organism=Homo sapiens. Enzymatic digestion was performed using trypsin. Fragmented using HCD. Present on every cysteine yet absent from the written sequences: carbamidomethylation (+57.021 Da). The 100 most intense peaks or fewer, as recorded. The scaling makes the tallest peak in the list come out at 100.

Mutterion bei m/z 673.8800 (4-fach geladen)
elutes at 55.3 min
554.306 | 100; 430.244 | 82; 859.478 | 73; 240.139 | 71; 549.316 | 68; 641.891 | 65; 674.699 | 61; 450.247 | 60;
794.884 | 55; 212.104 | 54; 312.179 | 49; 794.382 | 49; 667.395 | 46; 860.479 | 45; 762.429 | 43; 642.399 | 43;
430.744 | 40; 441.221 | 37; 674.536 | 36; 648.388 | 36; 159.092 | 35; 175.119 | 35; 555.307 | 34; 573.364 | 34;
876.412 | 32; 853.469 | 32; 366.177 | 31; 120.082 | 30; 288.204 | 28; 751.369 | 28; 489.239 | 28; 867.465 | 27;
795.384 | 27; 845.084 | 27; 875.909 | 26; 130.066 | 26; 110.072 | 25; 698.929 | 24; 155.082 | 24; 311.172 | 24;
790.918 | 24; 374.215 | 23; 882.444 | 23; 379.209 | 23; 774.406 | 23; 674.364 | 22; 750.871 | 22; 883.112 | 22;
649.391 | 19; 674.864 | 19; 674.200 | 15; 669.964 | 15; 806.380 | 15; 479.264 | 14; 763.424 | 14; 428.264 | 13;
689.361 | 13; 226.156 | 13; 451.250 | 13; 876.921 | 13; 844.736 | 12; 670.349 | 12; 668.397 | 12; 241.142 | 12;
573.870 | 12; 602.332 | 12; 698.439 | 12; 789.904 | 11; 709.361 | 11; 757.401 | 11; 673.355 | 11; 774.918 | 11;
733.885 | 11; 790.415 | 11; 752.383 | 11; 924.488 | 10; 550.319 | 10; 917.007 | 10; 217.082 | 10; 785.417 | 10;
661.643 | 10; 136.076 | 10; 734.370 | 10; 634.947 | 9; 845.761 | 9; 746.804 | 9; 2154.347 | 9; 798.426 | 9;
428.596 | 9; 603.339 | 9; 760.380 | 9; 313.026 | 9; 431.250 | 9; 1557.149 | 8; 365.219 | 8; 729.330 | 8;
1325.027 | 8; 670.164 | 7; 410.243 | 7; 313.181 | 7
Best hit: [Acetyl]-HKLLKWWAQSFLPGVPNVVAGFR
Chance of being right: 90%
Mods: acetylation on the N-terminus; Formula: C131H194N34O28; Error: +4.0 ppm; Cleavages seen: 7 of 22; Protein: Decapping and exoribonuclease protein (DXO, O77932); Protein positions: 272-294; Neutral mass: 2691.491 Da; Residues the ladder does not order: H1-V15, G21-F22
Labelled peaks: imm. H 110.07; imm. F 120.08; imm. W 159.09; y1 175.12; int. VPN 311.17; y3 379.21; int. VPNV 410.24; int. LKW 428.26; y8(2+) 430.24; y8(2+) isotope 430.74; y8(2+) 2nd isotope 431.25; y4 450.25; y4 isotope 451.25; y5 549.32; y5 isotope 550.32; y6 648.39; y6 isotope 649.39; y7 762.43; y8 859.48; y8 isotope 860.48